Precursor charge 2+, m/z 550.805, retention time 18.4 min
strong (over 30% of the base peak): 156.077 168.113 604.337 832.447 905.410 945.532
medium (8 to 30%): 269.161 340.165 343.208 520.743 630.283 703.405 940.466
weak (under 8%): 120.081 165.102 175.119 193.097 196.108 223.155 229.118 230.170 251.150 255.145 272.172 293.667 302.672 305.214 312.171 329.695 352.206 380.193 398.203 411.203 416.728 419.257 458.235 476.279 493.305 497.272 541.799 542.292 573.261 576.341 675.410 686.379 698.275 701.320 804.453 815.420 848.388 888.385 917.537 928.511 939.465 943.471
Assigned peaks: 156.077 (y1 +H), 269.161 (y2 +L), 398.203 (y3 +E), 497.272 (y4 +V), 419.257 (b1 +(tmtpro)-N), 476.279 (b2 +G), 604.337 (b3 +Q), 703.405 (b4 +V), 832.447 (b5 +E), 945.532 (b6 +L), 251.150 (y2-H2O), 380.193 (y3-H2O), 686.379 (b4-NH3), 815.420 (b5-NH3), 928.511 (b6-NH3), 576.341 (a3), 675.410 (a4), 804.453 (a5), 917.537 (a6), 541.799 (p-H2O²⁺), 542.292 (p-NH3²⁺), 229.118 (internal VE), 305.214 (intact tag)
Peptide candidates:
* (tmtpro)-NGQVELH | very high
Mods: a TMTpro tag on the N-terminus; Share of listed intensity explained: 58%; Cleavages seen: 6 of 6; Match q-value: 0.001; Peptide ends: one end was not made by the enzyme; Residues the ladder does not order: none

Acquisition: Organism(s): Mus musculus. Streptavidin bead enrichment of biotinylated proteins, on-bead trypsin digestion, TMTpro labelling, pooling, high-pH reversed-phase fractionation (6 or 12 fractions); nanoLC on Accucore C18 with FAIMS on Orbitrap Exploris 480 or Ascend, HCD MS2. Sample conditions: extract: streptavidin-enriched biotinylated proteins; fraction: fraction 2. The digesting enzyme was trypsin. Precursor fragmentation: HCD.